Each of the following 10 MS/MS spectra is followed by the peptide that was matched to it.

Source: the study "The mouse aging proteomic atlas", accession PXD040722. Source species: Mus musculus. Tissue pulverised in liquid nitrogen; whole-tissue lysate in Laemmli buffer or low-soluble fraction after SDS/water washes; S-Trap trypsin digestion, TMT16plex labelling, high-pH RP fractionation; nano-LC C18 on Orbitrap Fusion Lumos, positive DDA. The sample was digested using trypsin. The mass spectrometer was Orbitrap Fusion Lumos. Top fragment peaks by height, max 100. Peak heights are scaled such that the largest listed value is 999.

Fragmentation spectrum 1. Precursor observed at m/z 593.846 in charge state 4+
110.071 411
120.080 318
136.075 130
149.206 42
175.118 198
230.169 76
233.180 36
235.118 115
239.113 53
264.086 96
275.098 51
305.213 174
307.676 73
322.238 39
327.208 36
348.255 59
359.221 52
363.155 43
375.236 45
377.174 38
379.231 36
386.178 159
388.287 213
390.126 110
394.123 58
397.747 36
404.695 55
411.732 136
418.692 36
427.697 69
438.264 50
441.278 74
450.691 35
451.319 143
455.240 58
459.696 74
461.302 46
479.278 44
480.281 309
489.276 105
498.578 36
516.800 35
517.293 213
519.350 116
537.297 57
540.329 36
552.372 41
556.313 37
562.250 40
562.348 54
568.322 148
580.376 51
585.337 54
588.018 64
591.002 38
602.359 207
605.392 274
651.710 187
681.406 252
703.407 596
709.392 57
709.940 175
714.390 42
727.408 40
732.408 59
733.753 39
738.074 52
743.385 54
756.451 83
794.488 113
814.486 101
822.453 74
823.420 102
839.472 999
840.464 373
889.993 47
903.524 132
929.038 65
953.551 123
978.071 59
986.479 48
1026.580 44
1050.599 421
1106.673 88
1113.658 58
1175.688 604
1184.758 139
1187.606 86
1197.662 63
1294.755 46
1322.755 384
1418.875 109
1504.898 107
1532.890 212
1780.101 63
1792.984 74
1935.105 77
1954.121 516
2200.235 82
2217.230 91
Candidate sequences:
1) [TMTpro]-DPPEK[TMTpro]FPLHTINTVR (high, 99%)
Formula: C96[13C]14H176N24[15N]4O29 | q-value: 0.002 | Residues the ladder does not order: P3-E4, T13-V14
Fragment annotation: 110.071 imm H, 120.080 imm F, 175.118 y1, 305.213 tag ion, 375.236 y3, 411.732 y7-18^2+, 489.276 y4, 516.800 y9-18^2+, 517.293 b2, 585.337 y5-17, 591.002 b10^3+, 602.359 y5, 651.710 y14^3+, 703.407 y6, 743.385 b4, 756.451 internal PPEK[TMTpro], 822.453 y7-18, 840.464 y7, 903.524 internal PPEK[TMTpro]F, 953.551 y8, 1050.599 y9, 1175.688 b5, 1197.662 y10, 1294.755 a6, 1322.755 b6, 1504.898 a8, 1532.890 b8, 1935.105 y14-18

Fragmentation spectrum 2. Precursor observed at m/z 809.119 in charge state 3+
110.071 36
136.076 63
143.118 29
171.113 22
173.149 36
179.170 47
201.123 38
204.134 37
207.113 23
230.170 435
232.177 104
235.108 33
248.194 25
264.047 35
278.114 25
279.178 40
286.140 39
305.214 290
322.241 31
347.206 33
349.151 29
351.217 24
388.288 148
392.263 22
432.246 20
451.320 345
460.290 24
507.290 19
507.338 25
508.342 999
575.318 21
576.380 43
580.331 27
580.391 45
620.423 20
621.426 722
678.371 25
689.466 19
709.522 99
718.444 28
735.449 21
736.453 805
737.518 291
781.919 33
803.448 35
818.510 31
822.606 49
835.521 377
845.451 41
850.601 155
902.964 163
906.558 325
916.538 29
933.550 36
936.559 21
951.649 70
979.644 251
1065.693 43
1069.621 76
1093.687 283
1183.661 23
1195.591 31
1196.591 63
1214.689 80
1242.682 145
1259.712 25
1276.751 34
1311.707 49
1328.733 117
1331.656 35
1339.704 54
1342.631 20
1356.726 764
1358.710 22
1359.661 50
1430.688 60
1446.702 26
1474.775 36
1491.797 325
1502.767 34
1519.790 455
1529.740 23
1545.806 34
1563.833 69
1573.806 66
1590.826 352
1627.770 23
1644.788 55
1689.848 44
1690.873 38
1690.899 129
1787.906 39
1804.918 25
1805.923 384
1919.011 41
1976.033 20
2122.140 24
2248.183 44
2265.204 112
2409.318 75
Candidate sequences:
1) [+304.2071]-K[+304.2071]LENC[+45.9877]NYAVDLGK[+304.2071] (fairly high, 90%)
Source protein: Plastin-2 (Lcp1, Q61233)
Fragment annotation: 136.076 imm Y, 143.118 internal AV-28, 171.113 internal AV, 207.113 internal YA-28, 235.108 internal YA, 264.047 internal NC[+45.9877], 278.114 internal NY, 286.140 internal AVD, 305.214 tag ion, 349.151 internal NYA, 451.320 y1, 508.342 y2, 621.426 y3, 709.522 a1, 718.444 y4-18, 736.453 y4, 737.518 b1, 803.448 parent-17^3+, 822.606 a2, 835.521 y5, 845.451 b9^2+, 850.601 b2, 902.964 b10^2+, 906.558 y6, 951.649 a3, 979.644 b3, 1065.693 a4, 1069.621 y7, 1093.687 b4, 1183.661 y8, 1214.689 a5, 1242.682 b5, 1328.733 a6, 1339.704 b6-17, 1356.726 b6, 1446.702 y10, 1491.797 a7, 1502.767 b7-17, 1519.790 b7, 1573.806 b8-17, 1590.826 b8, 1787.906 b10-17, 1804.918 b10

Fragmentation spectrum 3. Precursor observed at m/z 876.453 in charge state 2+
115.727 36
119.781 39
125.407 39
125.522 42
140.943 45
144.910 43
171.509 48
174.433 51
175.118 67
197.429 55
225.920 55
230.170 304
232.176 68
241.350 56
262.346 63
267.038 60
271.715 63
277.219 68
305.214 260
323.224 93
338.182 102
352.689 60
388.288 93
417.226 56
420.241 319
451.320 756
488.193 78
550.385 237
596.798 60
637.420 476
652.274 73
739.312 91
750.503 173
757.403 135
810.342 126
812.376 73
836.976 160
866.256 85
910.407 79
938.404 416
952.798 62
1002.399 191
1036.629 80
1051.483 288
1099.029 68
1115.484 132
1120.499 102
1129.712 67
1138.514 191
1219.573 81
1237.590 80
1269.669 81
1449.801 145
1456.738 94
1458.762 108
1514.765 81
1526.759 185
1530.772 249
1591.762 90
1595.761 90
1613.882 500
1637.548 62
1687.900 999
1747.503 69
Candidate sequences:
1) [+304.2071]-DM[+15.9949]C[+45.9877]SAQLSVK[+304.2071] (fairly high, 90%)
Source protein: Titin (Ttn, A2ASS6)
Fragment annotation: 305.214 tag ion, 420.241 b1, 451.320 y1, 550.385 y2, 637.420 y3, 652.274 b3-64, 750.503 y4, 810.342 b5-64, 938.404 b6-64, 1002.399 b6, 1036.629 y7, 1051.483 b7-64, 1115.484 b7, 1138.514 b8-64, 1237.590 b9-64

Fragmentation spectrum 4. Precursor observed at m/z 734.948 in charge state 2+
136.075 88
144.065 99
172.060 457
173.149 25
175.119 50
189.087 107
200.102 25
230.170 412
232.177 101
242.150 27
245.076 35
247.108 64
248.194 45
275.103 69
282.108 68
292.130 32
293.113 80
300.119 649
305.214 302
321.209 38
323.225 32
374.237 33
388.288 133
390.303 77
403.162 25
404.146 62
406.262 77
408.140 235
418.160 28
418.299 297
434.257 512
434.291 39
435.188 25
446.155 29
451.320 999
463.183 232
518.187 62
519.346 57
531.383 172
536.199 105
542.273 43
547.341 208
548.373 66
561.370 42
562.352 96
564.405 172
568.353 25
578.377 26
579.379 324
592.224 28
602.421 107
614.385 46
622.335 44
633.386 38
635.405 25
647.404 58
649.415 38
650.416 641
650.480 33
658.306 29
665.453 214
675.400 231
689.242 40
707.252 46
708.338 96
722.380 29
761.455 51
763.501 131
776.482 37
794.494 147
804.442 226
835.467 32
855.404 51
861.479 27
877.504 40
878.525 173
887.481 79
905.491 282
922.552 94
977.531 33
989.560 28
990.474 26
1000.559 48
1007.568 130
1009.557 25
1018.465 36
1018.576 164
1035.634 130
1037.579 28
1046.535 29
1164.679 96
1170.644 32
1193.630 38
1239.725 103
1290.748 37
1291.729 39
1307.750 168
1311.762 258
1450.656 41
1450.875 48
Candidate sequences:
1) [TMTpro]-ELQETIK[TMTpro] (fairly high, 95%)
Formula: C53[13C]14H115N11[15N]4O20 | Residues the ladder does not order: none
Fragment annotation: 305.214 tag ion, 406.262 a1, 434.257 b1, 434.291 y1-17, 451.320 y1, 519.346 a2, 547.341 b2, 564.405 y2, 647.404 a3, 665.453 y3, 675.400 b3, 776.482 y4-18, 794.494 y4, 804.442 b4, 887.481 b5-18, 905.491 b5, 922.552 y5, 1000.559 b6-18, 1018.576 b6, 1035.634 y6

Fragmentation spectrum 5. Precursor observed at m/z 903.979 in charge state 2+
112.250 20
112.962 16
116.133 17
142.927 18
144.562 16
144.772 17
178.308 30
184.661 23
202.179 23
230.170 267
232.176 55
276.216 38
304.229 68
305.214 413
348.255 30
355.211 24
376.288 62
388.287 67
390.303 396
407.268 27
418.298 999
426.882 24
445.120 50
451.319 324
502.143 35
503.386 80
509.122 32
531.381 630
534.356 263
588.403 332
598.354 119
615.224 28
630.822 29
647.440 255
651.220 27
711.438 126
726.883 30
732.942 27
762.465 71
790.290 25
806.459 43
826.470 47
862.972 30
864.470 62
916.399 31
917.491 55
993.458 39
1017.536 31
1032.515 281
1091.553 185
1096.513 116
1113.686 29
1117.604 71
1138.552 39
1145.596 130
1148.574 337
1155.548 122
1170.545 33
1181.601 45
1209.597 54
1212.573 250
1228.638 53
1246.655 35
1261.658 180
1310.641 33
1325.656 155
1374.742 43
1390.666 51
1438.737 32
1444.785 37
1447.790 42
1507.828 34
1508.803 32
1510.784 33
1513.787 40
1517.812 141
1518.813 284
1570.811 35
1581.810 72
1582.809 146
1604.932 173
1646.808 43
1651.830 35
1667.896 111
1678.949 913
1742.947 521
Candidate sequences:
1) [+304.2071]-LLGPC[+45.9877]M[+15.9949]DIM[+15.9949]K[+304.2071] (fairly high, 90%)
Source protein: cAMP-dependent protein kinase type II-alpha regulatory subunit (Prkar2a, P12367)
Fragment annotation: 305.214 tag ion, 390.303 a1, 418.298 b1, 451.319 y1, 503.386 a2, 509.122 internal PC[+45.9877]M[+15.9949]D, 531.381 b2, 534.356 y2-64, 588.403 b3, 598.354 y2, 647.440 y3-64, 711.438 y3, 762.465 y4-64, 826.470 y4, 917.491 b6-64, 1032.515 b7-64, 1096.513 b7, 1145.596 b8-64, 1155.548 y7-64, 1181.601 a8, 1209.597 b8, 1212.573 y8-64, 1325.656 y9-64

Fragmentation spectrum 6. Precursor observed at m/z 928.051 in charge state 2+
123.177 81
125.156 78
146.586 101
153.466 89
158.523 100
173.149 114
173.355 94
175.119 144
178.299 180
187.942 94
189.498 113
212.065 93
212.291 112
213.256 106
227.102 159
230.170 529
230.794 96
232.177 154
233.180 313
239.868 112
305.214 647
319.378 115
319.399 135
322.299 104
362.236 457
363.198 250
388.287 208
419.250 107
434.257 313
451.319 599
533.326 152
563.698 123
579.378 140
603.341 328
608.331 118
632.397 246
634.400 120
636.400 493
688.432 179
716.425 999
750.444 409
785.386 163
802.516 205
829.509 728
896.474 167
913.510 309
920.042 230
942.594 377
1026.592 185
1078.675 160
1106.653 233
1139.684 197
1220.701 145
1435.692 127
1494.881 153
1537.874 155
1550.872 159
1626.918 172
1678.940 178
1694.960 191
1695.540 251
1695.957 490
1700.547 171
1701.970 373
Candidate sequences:
1) [TMTpro]-GPSGLLLYNGQK[TMTpro] (high, 99%)
Formula: C72[13C]14H141N17[15N]4O23 | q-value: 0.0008 | Source protein: Agrin (Agrn, A2ASQ1) | Residues the ladder does not order: P2-G4
Fragment annotation: 305.214 tag ion, 362.236 b1, 451.319 y1, 579.378 y2, 603.341 b4, 636.400 y3, 688.432 a5, 716.425 b5, 750.444 y4, 829.509 b6, 896.474 y5-17, 913.510 y5, 942.594 b7, 1026.592 y6, 1139.684 y7

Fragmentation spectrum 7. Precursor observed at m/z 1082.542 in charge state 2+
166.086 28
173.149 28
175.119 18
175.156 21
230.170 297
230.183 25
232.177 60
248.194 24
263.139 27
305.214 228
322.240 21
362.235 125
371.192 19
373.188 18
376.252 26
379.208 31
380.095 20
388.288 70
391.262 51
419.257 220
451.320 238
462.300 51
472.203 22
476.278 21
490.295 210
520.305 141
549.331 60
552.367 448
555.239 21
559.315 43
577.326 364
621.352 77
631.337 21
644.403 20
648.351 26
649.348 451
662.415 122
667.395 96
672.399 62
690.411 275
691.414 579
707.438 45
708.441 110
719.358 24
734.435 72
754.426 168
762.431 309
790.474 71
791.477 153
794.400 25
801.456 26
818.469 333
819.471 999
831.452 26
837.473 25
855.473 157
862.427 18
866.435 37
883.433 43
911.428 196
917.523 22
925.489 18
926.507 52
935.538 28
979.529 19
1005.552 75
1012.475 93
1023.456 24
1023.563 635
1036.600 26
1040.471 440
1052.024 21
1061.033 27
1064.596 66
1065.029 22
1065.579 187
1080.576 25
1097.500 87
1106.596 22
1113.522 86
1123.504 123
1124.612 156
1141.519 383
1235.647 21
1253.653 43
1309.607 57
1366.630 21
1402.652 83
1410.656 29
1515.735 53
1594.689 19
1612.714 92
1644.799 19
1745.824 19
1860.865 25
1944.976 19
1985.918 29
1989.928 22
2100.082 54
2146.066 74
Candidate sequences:
1) [+304.2071]-NTELC[+45.9877]ETPATSDTK[+304.2071] (fairly high, 90%)
Source protein: UBX domain-containing protein 4 (Ubxn4, A0A0R4J078)
Fragment annotation: 305.214 tag ion, 371.192 internal TPAT, 380.095 internal C[+45.9877]ET, 391.262 a1, 419.257 b1, 451.320 y1, 472.203 internal PATSD, 520.305 b2, 552.367 y2, 621.352 a3, 631.337 b3-18, 649.348 b3, 667.395 y3, 734.435 a4, 754.426 y4, 762.431 b4, 855.473 y5, 883.433 a5, 911.428 b5, 926.507 y6, 1005.552 y7-18, 1012.475 a6, 1023.563 y7, 1040.471 b6, 1106.596 y8-18, 1113.522 a7, 1123.504 b7-18, 1124.612 y8, 1141.519 b7, 1235.647 y9-18, 1253.653 y9, 1309.607 b9, 1402.652 y10, 1410.656 b10, 1515.735 y11, 1612.714 b12, 1745.824 y13

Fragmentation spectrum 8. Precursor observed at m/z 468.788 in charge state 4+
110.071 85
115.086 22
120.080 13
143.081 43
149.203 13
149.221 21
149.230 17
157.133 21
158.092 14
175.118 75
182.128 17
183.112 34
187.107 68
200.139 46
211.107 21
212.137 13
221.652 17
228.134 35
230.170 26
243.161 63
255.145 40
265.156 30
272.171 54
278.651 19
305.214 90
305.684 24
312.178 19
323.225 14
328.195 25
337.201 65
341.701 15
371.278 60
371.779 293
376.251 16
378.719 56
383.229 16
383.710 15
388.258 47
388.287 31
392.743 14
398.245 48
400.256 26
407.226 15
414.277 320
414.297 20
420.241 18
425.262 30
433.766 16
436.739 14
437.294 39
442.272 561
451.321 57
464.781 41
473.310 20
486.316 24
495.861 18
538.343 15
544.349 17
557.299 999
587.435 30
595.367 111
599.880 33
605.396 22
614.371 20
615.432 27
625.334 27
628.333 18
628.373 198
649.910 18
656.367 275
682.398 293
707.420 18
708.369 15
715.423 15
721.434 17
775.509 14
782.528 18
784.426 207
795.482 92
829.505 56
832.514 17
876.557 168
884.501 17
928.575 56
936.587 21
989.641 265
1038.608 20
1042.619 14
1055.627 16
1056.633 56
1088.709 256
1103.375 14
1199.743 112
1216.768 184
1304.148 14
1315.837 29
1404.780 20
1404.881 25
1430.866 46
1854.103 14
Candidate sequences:
1) [TMTpro]-HDVQVLTAK[TMTpro]PR (high, 99%)
Formula: C71[13C]14H144N20[15N]4O22 | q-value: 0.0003 | Source protein: Chondroitin sulfate proteoglycan 4 (Cspg4, Q8VHY0) | Residues the ladder does not order: A8-K9
Fragment annotation: 110.071 imm H, 158.092 y1-17, 175.118 y1, 200.139 internal VQ-28, 228.134 internal VQ, 255.145 y2-17, 272.171 y2, 305.214 tag ion, 383.710 b4-18^2+, 388.258 y4^2+, 414.277 a1, 442.272 b1, 486.316 y6-18^2+, 557.299 b2, 599.880 y8-18^2+, 605.396 internal TAK[TMTpro], 628.373 a3, 649.910 y9-17^2+, 656.367 b3, 707.420 y10-17^2+, 775.509 y4, 784.426 b4, 876.557 y5, 989.641 y6, 1088.709 y7, 1199.743 y8-17, 1216.768 y8, 1315.837 y9, 1430.866 y10

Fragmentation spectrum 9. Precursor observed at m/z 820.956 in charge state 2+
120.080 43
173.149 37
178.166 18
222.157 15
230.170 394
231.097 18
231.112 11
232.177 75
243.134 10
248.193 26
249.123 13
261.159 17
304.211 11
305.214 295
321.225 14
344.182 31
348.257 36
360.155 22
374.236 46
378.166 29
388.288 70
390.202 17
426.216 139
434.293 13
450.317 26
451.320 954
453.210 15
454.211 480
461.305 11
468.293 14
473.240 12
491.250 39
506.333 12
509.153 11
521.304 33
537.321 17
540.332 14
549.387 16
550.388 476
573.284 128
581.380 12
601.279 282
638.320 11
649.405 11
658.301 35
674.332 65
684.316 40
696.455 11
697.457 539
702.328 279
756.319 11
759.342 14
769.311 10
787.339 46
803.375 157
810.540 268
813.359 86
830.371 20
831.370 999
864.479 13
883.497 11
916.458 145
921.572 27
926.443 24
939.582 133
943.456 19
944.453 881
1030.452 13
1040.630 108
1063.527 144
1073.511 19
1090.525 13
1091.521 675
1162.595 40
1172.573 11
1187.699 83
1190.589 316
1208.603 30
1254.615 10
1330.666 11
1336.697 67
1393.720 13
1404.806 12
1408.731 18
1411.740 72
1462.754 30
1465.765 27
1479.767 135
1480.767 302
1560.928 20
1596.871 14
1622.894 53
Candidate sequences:
1) [+304.2071]-C[+45.9877]FTELFVK[+304.2071] (fairly high, 90%)
Source protein: Myosin-binding protein C, fast-type (Mybpc2, Q5XKE0)
Fragment annotation: 120.080 imm F, 231.097 internal TE, 231.112 internal FT-18, 243.134 internal EL, 249.123 internal FT, 261.159 internal LF, 305.214 tag ion, 344.182 internal TEL, 360.155 internal FTE-18, 378.166 internal FTE, 390.202 internal ELF, 426.216 a1, 434.293 y1-17, 451.320 y1, 454.211 b1, 491.250 internal FTEL, 550.388 y2, 573.284 a2, 601.279 b2, 674.332 a3, 684.316 b3-18, 697.457 y3, 702.328 b3, 803.375 a4, 810.540 y4, 813.359 b4-18, 831.370 b4, 916.458 a5, 921.572 y5-18, 926.443 b5-18, 939.582 y5, 944.453 b5, 1040.630 y6, 1063.527 a6, 1073.511 b6-18, 1091.521 b6, 1162.595 a7, 1172.573 b7-18, 1187.699 y7, 1190.589 b7

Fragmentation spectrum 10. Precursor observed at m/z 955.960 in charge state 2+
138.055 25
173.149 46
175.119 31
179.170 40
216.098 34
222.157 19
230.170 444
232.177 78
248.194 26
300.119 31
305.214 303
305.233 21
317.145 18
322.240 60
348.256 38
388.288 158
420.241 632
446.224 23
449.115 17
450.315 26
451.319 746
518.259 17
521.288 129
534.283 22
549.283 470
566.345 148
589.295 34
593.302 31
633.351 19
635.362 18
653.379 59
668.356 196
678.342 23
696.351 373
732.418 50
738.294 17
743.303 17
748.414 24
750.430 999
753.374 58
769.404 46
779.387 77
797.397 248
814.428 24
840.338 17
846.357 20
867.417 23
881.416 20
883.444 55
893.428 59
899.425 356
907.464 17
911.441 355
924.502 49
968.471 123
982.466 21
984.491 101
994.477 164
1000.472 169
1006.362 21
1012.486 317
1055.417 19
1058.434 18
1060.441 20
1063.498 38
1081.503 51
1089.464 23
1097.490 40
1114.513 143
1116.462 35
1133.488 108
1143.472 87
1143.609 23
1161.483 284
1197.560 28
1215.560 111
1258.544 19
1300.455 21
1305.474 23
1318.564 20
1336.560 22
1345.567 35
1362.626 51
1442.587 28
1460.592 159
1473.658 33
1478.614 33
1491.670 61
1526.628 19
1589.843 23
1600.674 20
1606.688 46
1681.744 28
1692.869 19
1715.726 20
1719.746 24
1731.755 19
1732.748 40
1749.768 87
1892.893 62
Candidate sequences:
1) [+304.2071]-DEFTNTC[+45.9877]PSDK[+304.2071] (fairly high, 90%)
Source protein: Chloride intracellular channel protein 4 (Clic4, Q9QYB1)
Fragment annotation: 216.098 internal TN, 300.119 internal PSD, 305.214 tag ion, 317.145 internal TNT, 420.241 b1, 449.115 internal C[+45.9877]PSD, 451.319 y1, 521.288 a2, 549.283 b2, 566.345 y2, 635.362 y3-18, 653.379 y3, 668.356 a3, 678.342 b3-18, 696.351 b3, 732.418 y4-18, 750.430 y4, 769.404 a4, 779.387 b4-18, 797.397 b4, 881.416 y5-18, 883.444 a5, 893.428 b5-18, 899.425 y5, 911.441 b5, 982.466 y6-18, 984.491 a6, 994.477 b6-18, 1000.472 y6, 1012.486 b6, 1097.490 y7-17, 1114.513 y7, 1133.488 a7, 1143.472 b7-18, 1161.483 b7, 1197.560 y8-18, 1215.560 y8, 1258.544 b8, 1345.567 b9, 1362.626 y9, 1442.587 b10-18, 1460.592 b10, 1473.658 y10-18, 1491.670 y10